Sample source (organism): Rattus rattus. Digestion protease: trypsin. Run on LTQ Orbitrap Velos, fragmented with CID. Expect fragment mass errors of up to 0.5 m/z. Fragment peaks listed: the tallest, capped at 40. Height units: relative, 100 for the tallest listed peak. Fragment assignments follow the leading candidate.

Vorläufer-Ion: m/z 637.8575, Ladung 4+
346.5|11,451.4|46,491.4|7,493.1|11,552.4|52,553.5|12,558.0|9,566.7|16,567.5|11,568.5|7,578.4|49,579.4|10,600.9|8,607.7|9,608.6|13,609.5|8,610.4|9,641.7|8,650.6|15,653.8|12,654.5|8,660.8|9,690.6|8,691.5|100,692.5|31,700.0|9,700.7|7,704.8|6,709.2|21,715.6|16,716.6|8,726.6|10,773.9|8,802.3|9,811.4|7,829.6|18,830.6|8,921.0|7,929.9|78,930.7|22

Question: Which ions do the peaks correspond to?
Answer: y1 451.4, y2 552.4, y3 715.6, y4 829.6, y14^2+ 929.9, b3 578.4, b4 691.5, b11^2+ 709.2, b9-18^2+ 600.9, b10-18^2+ 650.6, b11-18^2+ 700.0, y2 13C 553.5, b3 13C 579.4, b4 13C 692.5, y3 13C 716.6

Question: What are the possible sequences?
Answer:
  (+304.21)-DSAIPTLESVVFGVNYTK(+304.21) - 99%